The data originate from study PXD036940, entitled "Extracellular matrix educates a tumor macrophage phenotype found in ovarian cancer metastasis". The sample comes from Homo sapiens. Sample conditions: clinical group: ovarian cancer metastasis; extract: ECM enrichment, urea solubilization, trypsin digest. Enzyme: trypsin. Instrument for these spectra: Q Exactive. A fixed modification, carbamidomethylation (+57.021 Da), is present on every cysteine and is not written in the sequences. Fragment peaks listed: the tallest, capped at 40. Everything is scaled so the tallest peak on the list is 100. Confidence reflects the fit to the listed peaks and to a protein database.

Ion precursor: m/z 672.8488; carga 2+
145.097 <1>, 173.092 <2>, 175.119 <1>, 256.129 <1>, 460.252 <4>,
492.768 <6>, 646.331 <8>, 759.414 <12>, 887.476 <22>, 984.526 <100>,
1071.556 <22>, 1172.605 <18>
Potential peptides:
- TATSPGALWGLDR - almost certain, 99%
Modified residues: none
Error: -0.2 ppm
Matched intensity: 100%
Backbone bonds with an ion: 8 of 12
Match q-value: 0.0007
From protein: cAMP-dependent protein kinase type II-beta regulatory subunit (PRKAR2B, P31323)
Neutral mass: 1343.683 Da
Cleavage: one end was not made by the enzyme
Order not shown by the fragments: T1-A2, G6-A7, G10-D12
Marked peaks:
145.097 a2+
173.092 b2+
175.119 y1+
256.129 b3-H2O+
460.252 y4+
492.768 y9++
646.331 y5+
759.414 y6+
887.476 y8+
984.526 y9+
1071.556 y10+
1172.605 y11+